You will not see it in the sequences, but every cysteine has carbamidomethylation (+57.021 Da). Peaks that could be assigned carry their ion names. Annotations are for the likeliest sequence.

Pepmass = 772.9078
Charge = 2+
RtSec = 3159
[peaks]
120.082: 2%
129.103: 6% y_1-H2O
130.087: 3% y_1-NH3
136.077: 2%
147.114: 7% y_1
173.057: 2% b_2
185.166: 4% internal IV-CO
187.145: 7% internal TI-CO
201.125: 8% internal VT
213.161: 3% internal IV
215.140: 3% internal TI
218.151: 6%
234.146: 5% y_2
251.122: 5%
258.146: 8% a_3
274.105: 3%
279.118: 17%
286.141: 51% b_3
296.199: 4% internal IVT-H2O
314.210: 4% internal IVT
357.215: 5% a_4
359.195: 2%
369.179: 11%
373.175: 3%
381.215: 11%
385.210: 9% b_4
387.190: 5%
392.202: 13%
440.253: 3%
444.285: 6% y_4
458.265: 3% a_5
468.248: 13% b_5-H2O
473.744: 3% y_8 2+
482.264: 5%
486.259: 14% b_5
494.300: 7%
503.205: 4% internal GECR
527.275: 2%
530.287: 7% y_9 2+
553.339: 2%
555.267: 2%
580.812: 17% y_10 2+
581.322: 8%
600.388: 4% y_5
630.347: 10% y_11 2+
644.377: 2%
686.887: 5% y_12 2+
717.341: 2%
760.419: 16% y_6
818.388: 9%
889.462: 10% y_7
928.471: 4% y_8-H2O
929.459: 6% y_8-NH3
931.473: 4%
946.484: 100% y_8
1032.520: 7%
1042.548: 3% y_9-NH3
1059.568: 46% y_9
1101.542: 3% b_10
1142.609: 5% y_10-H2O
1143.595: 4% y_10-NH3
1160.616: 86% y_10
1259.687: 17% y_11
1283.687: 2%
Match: GDIVTIGECRPLSK
Confidence: very strong
Elemental formula: C65H113N19O22S
Calculated monoisotopic mass: 1543.8028 Da
Precursor mass error: -1.2 ppm
Share of listed intensity explained: 79%
Protein's organism: Trichoplusia ni
Observed mass: 1543.801 Da
Cleavage: one end was not made by the enzyme

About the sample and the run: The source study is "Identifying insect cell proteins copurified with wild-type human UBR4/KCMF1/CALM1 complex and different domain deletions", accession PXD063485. Sample organism: Trichoplusia ni. Recorded for this sample: strain: High Five cells; material: purified recombinant human UBR4/KCMF1/CALM1 complex with copurified insect proteins; extract: HisTrap affinity and size-exclusion purification. The digesting enzyme was trypsin. How were the spectra acquired? On Orbitrap Exploris 480, using HCD.